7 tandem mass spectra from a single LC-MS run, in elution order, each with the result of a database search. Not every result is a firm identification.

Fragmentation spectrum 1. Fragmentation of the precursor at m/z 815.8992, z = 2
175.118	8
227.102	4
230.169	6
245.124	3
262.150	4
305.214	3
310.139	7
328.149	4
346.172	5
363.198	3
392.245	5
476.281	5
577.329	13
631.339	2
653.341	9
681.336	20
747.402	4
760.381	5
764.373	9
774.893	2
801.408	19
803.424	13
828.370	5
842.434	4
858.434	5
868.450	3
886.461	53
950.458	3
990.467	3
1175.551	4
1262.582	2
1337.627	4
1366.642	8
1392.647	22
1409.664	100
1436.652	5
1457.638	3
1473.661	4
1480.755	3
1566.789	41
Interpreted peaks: y1 +R = 175.12; y2 +S = 262.15; y3 +T = 363.20; y4 +I = 476.28; y5 +T = 577.33; y7 +PE = 803.42; y8 +M(ox) = 950.46; b1 +(tmtpro)-S = 392.25; b4 +SSD = 681.34; b5 +M(ox) = 828.37; y2-NH3 = 245.12; y3-NH3 = 346.17; y8-CH4SO = 886.46; y11-CH4SO = 1175.55; b5-CH4SO = 764.37; b7-CH4SO = 990.47; a4 = 653.34; int. PET-H2O = 310.14; int. PET = 328.15; intact tag = 305.21
Leading candidate: (tmtpro)-SSSDM(ox)PETITSR
Probability correct: 0.99

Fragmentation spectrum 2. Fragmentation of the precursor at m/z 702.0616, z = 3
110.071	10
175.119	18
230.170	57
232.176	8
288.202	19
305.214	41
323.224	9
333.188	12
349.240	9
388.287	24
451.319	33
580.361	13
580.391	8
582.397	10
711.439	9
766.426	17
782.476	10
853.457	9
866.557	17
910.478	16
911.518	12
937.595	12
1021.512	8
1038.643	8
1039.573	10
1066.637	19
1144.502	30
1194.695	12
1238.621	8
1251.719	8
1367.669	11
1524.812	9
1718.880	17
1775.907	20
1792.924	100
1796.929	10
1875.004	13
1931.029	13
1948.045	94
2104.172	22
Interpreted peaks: y1 +K(tmtpro) = 451.32; y2 +E = 580.36; y4 +GE = 766.43; y5 +S = 853.46; y6 +G = 910.48; y9 +AEQ = 1238.62; y10 +E = 1367.67; b2 +(tmtpro)-K(tmtpro)E = 866.56; b3 +A = 937.60; b4 +E = 1066.64; b5 +Q = 1194.70; b6 +G = 1251.72; b9 +SGE = 1524.81; y7-NH3 = 1021.51; a4 = 1038.64; p = 2104.17; intact tag = 305.21
Leading candidate: (tmtpro)-K(tmtpro)EAEQGSGEEK(tmtpro)
Probability correct: 0.99

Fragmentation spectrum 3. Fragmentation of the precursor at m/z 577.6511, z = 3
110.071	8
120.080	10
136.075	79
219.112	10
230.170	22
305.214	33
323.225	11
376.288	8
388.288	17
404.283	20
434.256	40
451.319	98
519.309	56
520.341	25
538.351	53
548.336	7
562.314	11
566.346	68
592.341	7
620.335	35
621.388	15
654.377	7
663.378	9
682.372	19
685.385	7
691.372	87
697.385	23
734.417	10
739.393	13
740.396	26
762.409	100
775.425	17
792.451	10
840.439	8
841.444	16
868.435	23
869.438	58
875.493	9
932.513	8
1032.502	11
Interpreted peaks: y1 +K(tmtpro) = 451.32; y2 +S = 538.35; y3 +M(ox) = 685.39; b1 +(tmtpro)-E = 434.26; b2 +W = 620.34; b3 +A = 691.37; b4 +A = 762.41; b5 +L = 875.49; b6 +G = 932.51; y2-H2O = 520.34; y3-CH4SO = 621.39; y5-CH4SO = 792.45; a2 = 592.34; a3 = 663.38; a4 = 734.42; intact tag = 305.21
Leading candidate: (tmtpro)-EWAALGNM(ox)SK(tmtpro)
Probability correct: 0.99
Probably co-isolated: (tmtpro)-VDYGEYMDK(tmtpro) (3+), giving b2 = 519.31; y2 = 566.35; b3 = 682.37; y3 = 697.39; b4 = 739.39; b5 = 868.44

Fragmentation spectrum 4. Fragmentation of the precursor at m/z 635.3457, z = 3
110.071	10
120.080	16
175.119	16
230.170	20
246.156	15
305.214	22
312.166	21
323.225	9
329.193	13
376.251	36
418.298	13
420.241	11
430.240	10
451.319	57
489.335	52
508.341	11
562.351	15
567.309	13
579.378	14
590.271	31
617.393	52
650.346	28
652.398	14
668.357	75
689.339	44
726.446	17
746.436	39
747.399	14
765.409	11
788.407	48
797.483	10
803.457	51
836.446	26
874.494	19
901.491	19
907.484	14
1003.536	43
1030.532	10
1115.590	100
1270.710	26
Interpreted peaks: y1 +R = 175.12; y3 +PG = 329.19; y4 +T = 430.24; y5 +C(cam) = 590.27; y6 +V = 689.34; y7 +V = 788.41; y8 +I = 901.49; y9 +E = 1030.53; b1 +(tmtpro)-A = 376.25; b2 +L = 489.34; b3 +Q = 617.39; b4 +E = 746.44; b5 +G = 803.46; b6 +A = 874.49; b7 +E = 1003.54; y3-NH3 = 312.17; intact tag = 305.21
Leading candidate: (tmtpro)-ALQEGAEIVVC(cam)TPGR
Probability correct: 0.99
Probably co-isolated: (tmtpro)-DFTPAAQAAFQK(tmtpro) (3+), giving y1 = 451.32; b2 = 567.31; y2 = 579.38; b3 = 668.36; y3 = 726.45; b4 = 765.41; y4 = 797.48; b5 = 836.45; b6 = 907.48

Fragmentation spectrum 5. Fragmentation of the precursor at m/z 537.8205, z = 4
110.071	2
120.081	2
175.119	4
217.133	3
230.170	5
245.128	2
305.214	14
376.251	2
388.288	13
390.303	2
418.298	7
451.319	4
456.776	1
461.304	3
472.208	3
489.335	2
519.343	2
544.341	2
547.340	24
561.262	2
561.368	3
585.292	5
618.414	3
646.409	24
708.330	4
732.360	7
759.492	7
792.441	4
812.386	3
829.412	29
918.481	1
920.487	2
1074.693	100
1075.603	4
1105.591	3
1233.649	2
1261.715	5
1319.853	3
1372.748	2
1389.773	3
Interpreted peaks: y1 +R = 175.12; y3 +C(cam)H = 472.21; y4 +I = 585.29; y5 +F = 732.36; y6 +P = 829.41; y7 +K(tmtpro) = 1261.72; y8 +Q = 1389.77; b1 +(tmtpro)-I = 418.30; b2 +E = 547.34; b3 +V = 646.41; b4 +L = 759.49; b6 +QK(tmtpro) = 1319.85; y6-NH3 = 812.39; y8-NH3 = 1372.75; a1 = 390.30; a2 = 519.34; a3 = 618.41; int. PF-CO = 217.13; int. PF = 245.13; int. QK(tmtpro) = 561.37; imm(H) = 110.07; imm(F) = 120.08; intact tag = 305.21
Leading candidate: (tmtpro)-IEVLQK(tmtpro)PFIC(cam)HR
Probability correct: 0.99

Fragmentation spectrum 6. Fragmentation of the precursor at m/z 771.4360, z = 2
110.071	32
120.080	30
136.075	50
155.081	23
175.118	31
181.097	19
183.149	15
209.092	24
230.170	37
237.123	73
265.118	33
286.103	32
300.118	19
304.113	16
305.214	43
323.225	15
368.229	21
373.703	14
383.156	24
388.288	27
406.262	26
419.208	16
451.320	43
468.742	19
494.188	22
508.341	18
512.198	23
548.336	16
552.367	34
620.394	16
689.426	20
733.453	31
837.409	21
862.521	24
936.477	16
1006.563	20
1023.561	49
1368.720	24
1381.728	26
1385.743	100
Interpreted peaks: y1 +R = 175.12; y8 = 1023.56; y3-NH3 = 368.23; imm(F) = 120.08; imm(Y) = 136.08; intact tag = 305.21
Leading candidate: (tmtpro)-VDTYVQFPLR
Probability correct: 0.60

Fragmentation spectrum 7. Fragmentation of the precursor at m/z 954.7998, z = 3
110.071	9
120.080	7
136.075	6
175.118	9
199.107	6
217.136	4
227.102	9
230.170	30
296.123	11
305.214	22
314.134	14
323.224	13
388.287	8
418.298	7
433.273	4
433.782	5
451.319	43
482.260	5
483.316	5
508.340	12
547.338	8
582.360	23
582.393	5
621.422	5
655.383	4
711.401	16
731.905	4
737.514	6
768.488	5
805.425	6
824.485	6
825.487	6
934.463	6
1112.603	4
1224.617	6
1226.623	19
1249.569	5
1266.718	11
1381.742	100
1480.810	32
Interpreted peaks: y1 +K(tmtpro) = 451.32; y2 +G = 508.34; y3 +L = 621.42; y4 +F = 768.49; b1 +(tmtpro)-L = 418.30; b2 +E = 547.34; b4 +EE = 805.43; b5 +E = 934.46; b8 +EEG = 1249.57; imm(F) = 120.08; intact tag = 305.21
Leading candidate: (tmtpro)-LEEEEEEGVGNDEEMAFLGK(tmtpro)
Probability correct: 0.90

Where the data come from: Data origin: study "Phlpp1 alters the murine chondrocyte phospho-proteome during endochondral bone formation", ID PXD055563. The sample was obtained from Mus musculus. enzyme=trypsin. Note that the instrument was Orbitrap Fusion Lumos.